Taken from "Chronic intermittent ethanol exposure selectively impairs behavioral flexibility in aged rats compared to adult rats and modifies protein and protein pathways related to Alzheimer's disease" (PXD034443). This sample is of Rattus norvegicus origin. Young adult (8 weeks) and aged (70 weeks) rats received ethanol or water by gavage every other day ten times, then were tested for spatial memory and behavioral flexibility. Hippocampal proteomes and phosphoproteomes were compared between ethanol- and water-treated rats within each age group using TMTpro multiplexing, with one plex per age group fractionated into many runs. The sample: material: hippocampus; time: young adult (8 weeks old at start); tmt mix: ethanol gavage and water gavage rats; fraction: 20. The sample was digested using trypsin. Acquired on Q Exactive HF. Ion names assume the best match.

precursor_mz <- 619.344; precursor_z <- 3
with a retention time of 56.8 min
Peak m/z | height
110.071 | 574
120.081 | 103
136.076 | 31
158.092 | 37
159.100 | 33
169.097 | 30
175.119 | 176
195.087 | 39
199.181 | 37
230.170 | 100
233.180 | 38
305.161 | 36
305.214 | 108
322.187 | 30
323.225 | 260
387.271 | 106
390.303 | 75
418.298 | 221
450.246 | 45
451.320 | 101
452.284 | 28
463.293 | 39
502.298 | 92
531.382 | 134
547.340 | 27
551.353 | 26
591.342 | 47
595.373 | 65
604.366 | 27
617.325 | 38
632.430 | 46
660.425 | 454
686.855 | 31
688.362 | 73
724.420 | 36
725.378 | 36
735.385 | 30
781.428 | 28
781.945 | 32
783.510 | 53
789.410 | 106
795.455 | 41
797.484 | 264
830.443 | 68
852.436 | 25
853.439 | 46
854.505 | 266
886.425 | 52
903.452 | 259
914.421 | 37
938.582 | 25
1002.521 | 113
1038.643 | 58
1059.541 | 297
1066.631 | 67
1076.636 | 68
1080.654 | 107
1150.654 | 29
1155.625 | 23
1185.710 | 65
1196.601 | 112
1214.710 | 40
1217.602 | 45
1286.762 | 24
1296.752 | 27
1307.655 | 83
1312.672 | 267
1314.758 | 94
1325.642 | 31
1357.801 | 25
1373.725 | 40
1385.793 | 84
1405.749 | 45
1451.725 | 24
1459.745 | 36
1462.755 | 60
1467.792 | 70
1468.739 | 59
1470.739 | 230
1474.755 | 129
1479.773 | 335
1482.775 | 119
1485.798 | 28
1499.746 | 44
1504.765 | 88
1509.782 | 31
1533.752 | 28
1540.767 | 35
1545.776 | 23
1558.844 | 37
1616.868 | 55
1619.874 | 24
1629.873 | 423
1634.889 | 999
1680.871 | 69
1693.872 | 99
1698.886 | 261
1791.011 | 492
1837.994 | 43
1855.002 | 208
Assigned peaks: 110.071 [imm H], 660.425 [b3], 1059.541 [y10], 854.505 [b5], 797.484 [b4], 903.452 [y8], 418.298 [b1], 175.119 [y1], 531.382 [b2], 1002.521 [y9], 1196.601 [y11], 305.214 [cleaved tag], 789.410 [y7], 387.271 [y3], 502.298 [y4], 390.303 [a1], 688.362 [y6], 886.425 [y8-NH3], 632.430 [a3], 617.325 [y5], 158.092 [y1-NH3], 1325.642 [y12], 735.385 [b11 2+], 1150.654 [b8-H2O]
Candidates: {"[TMTpro]-LIEHGVNTADDLVR": "99%"}
Mods: a TMTpro tag on the N-terminus
Elemental formula: C74[13C]7H135N21[15N]2O26
Matched intensity: 35%
Bonds covered: 12 of 13
Residues whose order the peaks leave open: L12-V13